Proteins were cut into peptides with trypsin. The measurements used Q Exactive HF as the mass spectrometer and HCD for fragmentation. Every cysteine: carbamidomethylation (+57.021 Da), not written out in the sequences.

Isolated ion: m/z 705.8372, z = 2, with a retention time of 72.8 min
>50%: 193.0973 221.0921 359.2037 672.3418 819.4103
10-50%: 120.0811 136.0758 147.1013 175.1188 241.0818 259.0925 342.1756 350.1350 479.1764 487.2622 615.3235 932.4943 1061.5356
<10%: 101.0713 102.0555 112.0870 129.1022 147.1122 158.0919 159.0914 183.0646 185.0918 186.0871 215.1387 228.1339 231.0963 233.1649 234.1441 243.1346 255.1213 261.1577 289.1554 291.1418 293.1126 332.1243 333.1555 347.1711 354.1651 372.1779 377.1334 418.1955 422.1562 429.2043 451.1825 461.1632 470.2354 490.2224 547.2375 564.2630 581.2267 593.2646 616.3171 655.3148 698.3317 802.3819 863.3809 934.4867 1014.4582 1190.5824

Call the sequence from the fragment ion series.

The 2+ precursor at m/z 705.8372 corresponds to a neutral mass of 1409.660 Da.

Stepping through the y ions from the C-terminus, beginning from water plus a proton (19.018):
y1 175.1188: +156.1010 = R
y3 359.2037: +184.0849 = a gap (could be P + S, in either order)
y4 487.2622: +128.0585 = Q
y5 615.3235: +128.0613 = Q
y6 672.3418: +57.0183 = G
y7 819.4103: +147.0685 = F
y8 932.4943: +113.0840 = L/I
y9 1061.5356: +129.0413 = E
y10 1190.5824: +129.0468 = E
From the last y ion to the whole peptide (MH+): 220.08 = a gap (could be G + Y, in either order)

Series: b; read from: N-terminus; start: a proton (1.007):
b2 221.0921: +220.0848 = a gap (could be G + Y, in either order)
b3 350.1350: +129.0429 = E
b4 479.1764: +129.0414 = E

That gives [220.0848]EELFGQQ[184.0849]R; these steps do not settle the rest. Any L could be I.

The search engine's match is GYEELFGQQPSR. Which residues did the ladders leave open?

220.0848: GY, 220.085 by calculation
184.0849: PS, 184.085 by calculation
Calculated mass 1409.658 Da; observed 1409.660 Da.

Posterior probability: 0.99
Identified fragments: y7 = 819.4103; a2 = 193.0973; y6 = 672.3418; b2 = 221.0921; y3 = 359.2037; imm(Y) = 136.0758; y8 = 932.4943; int EE = 259.0925; y9 = 1061.5356; b3 = 350.1350; imm(F) = 120.0811; y1 = 175.1188; b4 = 479.1764; y4 = 487.2622; int EE-H2O = 241.0818; y5 = 615.3235; y3-NH3 = 342.1756; imm(E) = 102.0555; y10 = 1190.5824; int EEL = 372.1779; int EEL-H2O = 354.1651; int LF = 261.1577; int YE = 293.1126; y7-NH3 = 802.3819; y4-NH3 = 470.2354; y6-NH3 = 655.3148; imm(Q) = 101.0713; int YEE = 422.1562; b4-H2O = 461.1632; int GQ = 186.0871; int EL = 243.1346; int EE-CO = 231.0963; imm(R-NH3) = 112.0870; int FGQ = 333.1555; int PS = 185.0918; int LF-CO = 233.1649; int EL-CO = 215.1387; y1-NH3 = 158.0919; a4 = 451.1825; b3-H2O = 332.1243